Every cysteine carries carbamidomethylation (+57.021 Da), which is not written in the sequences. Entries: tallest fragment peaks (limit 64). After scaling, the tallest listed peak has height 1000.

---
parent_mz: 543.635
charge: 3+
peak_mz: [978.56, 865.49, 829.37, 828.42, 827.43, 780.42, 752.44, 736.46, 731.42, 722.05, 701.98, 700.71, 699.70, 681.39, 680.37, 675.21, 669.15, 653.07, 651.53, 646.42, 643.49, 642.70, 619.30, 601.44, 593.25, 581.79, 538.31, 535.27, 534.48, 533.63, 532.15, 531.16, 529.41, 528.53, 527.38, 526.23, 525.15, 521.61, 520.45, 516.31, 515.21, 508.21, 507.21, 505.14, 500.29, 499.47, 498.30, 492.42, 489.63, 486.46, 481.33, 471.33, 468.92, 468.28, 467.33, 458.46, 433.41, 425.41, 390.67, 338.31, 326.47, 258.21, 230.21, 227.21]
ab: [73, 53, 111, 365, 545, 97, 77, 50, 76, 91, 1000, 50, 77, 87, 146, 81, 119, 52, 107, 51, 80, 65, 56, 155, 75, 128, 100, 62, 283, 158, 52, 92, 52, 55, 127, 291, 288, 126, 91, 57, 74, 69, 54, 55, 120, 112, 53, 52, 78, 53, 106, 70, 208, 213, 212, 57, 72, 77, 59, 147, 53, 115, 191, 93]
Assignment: IIPPSDIIEIAEYR
Assignment confidence: 0.99
Modifications: none
Theoretical neutral mass: 1627.8821 Da
Backbone bonds with an ion: 7 of 13
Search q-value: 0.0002
Precursor neutral mass: 1627.883 Da
Interpreted peaks: b2 (227.21) | y5^2+ (326.47) | y2 (338.31) | b8^2+ (425.41) | y3 (467.33) | y4 (538.31) | b11^2+ (581.79) | b12^2+ (646.42) | y5 (651.53) | y12^2+ (701.98) | b7 (736.46) | y6 (780.42) | b9 (978.56)

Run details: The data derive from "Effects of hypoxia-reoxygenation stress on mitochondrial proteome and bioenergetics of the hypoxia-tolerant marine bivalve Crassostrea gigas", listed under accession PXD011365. This sample is of Magallana gigas origin. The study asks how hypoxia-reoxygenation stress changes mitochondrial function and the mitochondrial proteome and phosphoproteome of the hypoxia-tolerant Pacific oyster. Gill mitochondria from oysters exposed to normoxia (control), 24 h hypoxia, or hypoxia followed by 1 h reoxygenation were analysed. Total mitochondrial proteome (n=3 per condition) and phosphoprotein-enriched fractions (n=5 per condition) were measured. Sample details: material: gill mitochondria; extract: phosphoprotein-enriched mitochondrial proteins. Proteolytic enzyme: trypsin. Expect fragment mass errors of up to 0.5 m/z.